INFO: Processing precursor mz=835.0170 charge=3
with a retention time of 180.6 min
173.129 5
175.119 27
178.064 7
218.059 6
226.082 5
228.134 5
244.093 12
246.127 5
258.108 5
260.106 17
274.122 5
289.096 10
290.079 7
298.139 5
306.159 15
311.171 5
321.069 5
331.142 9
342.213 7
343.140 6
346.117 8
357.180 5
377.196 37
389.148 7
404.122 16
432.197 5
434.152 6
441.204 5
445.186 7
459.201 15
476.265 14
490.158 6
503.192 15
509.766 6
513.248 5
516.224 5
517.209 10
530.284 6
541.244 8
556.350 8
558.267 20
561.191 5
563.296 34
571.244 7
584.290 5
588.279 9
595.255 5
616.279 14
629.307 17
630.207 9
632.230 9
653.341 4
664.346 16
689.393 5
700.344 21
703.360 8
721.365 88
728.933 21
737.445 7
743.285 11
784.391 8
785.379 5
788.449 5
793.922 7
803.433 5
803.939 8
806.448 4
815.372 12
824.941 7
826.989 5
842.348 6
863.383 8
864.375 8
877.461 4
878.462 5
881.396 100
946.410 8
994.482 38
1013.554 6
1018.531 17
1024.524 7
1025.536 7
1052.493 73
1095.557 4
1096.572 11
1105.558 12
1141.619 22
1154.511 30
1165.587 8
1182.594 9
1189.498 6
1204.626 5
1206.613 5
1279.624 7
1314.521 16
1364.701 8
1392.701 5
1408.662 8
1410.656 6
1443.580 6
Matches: {"LGC[+57.0215]QVAADMNEC[+57.0215]C[+57.0215]LC[+57.0215]GTSVAMR": "99%"}
Mods: carbamidomethylation on C3, carbamidomethylation on C12, carbamidomethylation on C13 and carbamidomethylation on C15
Monoisotopic mass: 2502.0252 Da
Precursor error: +1.6 ppm
Source protein: Placenta-specific gene 8 protein (PLAC8, Q9NZF1)
Position in protein: 50-71
Organism: Homo sapiens
Precursor neutral mass: 2502.029 Da
Residues the ladder does not order: L1-C3
Matched peaks:
y1 175.119
GC[+57.0215] internal 218.059
NE-H2O internal 226.082
QV internal 228.134
NE internal 244.093
C[+57.0215]L-CO internal 246.127
AAD internal 258.108
C[+57.0215]L internal 274.122
C[+57.0215]Q internal 289.096
EC[+57.0215] internal 290.079
y2 306.159
C[+57.0215]C[+57.0215] internal 321.069
b3 331.142
GC[+57.0215]Q internal 346.117
y3 377.196
AADM internal 389.148
NEC[+57.0215] internal 404.122
y8-H2O++ 432.197
C[+57.0215]C[+57.0215]L internal 434.152
y8++ 441.204
GC[+57.0215]QV internal 445.186
b4 459.201
y4 476.265
DMNE internal 490.158
b5-NH3 541.244
b5 558.267
y5 563.296
b6 629.307
y6 664.346
b7 700.344
y7-H2O 703.360
y7 721.365
b8 815.372
y8-H2O 863.383
y8-NH3 864.375
y8 881.396
b9 946.410
y9 994.482
y10 1154.511
b11 1189.498
y12 1443.580

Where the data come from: Sampled organism(s): Homo sapiens. Sample conditions: strain: LoVo. The fragments were produced by HCD.